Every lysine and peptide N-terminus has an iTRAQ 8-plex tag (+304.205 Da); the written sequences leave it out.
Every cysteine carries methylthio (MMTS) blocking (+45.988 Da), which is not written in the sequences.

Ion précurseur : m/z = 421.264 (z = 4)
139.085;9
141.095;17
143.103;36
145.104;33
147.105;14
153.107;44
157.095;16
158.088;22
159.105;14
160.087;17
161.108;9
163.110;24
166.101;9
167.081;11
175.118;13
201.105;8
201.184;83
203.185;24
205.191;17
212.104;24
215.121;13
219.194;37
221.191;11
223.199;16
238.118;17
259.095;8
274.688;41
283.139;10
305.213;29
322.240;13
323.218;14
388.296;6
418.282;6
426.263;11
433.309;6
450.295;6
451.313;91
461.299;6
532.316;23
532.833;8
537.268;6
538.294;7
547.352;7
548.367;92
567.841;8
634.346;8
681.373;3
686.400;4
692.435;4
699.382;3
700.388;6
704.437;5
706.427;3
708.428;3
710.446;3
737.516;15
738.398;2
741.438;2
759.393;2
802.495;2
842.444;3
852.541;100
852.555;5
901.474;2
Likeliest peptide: KDPNAPK
Reliability: 98%
Molecular formula: C54[13C]21H128N19[15N]3O20
Calculated mass: 1681.0291 Da
Matched intensity: 37%
Cleavages seen: 5 of 6
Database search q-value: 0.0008
Precursor neutral mass: 1681.027 Da
Annotation: 274.688 (y(2)++) | 283.139 (internal PNA) | 305.213 (tag ion) | 433.309 (y(1)-H2O) | 451.313 (y(1)) | 532.316 (b(4)++) | 548.367 (y(2)) | 567.841 (b(5)++) | 737.516 (b(1)) | 852.541 (b(2))

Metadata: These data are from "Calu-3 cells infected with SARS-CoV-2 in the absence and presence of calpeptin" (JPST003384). The sample comes from Homo sapiens. Proteolysis: trypsin. Spectrometer: TripleTOF 5600.